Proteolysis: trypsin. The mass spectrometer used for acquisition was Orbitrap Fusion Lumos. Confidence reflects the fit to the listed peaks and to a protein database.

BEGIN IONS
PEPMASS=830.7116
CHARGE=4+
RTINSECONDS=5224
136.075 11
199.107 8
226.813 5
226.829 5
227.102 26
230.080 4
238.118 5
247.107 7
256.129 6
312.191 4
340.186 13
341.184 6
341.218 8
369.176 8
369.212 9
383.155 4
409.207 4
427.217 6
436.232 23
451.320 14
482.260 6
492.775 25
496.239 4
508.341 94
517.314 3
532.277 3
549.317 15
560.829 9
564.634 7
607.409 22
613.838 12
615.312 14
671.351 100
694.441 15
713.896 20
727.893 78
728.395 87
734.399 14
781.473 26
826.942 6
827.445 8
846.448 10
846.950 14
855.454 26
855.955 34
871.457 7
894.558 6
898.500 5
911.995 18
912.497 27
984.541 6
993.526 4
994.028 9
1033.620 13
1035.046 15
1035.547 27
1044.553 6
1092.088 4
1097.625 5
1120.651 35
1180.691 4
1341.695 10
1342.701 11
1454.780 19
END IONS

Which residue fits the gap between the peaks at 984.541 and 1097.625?
The residue mass of leucine or isoleucine (L/I) is 113.084, which matches the gap of 113.084.

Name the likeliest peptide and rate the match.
{"(+304.21)-GEATAHLIEDIPTGIYTIPEISSVGK(+304.21)": "almost certain, 99%"}

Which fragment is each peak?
{"Imm-Y": 136.075, "PT internal": 199.107, "PE internal": 227.102, "PTG-H2O internal": 238.118, "PTG internal": 256.129, "IPT internal": 312.191, "IPE internal": 340.186, "IPTG internal": 369.212, "DIPT internal": 427.217, "b_6++": 436.232, "y_1": 451.320, "b_7++": 492.775, "y_2": 508.341, "PTGIY internal": 532.277, "b_8++": 549.317, "y_8++": 560.829, "y_3": 607.409, "b_9++": 613.838, "b_10++": 671.351, "y_4": 694.441, "b_11++": 727.893, "b_11++ isotope": 728.395, "b_5": 734.399, "y_5": 781.473, "b_13++": 826.942, "b_13++ isotope": 827.445, "b_14-H2O++": 846.448, "b_14-H2O++ isotope": 846.950, "b_14++": 855.454, "b_14++ isotope": 855.955, "b_6": 871.457, "y_6": 894.558, "b_15++": 911.995, "b_15++ isotope": 912.497, "b_7": 984.541, "b_16++": 993.526, "b_16++ isotope": 994.028, "b_17-H2O++": 1035.046, "b_17-H2O++ isotope": 1035.547, "b_8": 1097.625, "y_8": 1120.651, "b_10": 1341.695, "b_10 isotope": 1342.701, "b_11": 1454.780}